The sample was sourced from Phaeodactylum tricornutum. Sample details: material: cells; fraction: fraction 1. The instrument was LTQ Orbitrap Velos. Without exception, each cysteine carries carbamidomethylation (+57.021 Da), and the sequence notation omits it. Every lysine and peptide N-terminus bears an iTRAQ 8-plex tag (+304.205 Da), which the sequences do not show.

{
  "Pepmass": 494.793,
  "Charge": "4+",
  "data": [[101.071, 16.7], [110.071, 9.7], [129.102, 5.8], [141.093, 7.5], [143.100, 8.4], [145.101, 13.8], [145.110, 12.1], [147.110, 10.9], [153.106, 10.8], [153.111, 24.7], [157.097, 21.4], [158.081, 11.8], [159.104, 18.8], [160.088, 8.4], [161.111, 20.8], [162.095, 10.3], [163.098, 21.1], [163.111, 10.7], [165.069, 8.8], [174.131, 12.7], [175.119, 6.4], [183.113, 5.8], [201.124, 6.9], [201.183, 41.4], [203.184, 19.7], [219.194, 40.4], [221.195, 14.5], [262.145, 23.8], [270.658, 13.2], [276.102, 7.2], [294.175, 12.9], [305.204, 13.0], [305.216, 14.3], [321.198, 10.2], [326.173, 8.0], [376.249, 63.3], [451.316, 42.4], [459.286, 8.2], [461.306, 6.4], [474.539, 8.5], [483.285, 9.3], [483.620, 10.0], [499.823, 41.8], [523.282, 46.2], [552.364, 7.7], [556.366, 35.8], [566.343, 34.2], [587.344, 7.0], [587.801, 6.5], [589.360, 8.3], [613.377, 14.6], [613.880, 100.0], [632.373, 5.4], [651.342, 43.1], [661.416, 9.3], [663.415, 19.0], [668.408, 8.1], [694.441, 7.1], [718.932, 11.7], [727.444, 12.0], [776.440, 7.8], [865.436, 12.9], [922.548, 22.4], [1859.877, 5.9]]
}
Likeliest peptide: AM[Oxidation]QVDIKDK [firm, 99%]
Mods: oxidation on M2 | Bond coverage: 8 of 8 | Order taken from the database: none
Ions assigned: 101.07 [imm. Q], 276.10 [int M[Oxidation]Q], 305.22 [cleaved tag], 376.25 [b1], 451.32 [y1], 459.29 [b2-CH4SO], 499.82 [y3++], 523.28 [b2], 556.37 [y4++], 566.34 [y2], 587.34 [b3-CH4SO], 613.88 [y5++], 651.34 [b3], 661.42 [int DIK], 663.42 [y6++], 718.93 [y7-NH3++], 727.44 [y7++], 776.44 [int DIKD], 865.44 [b5]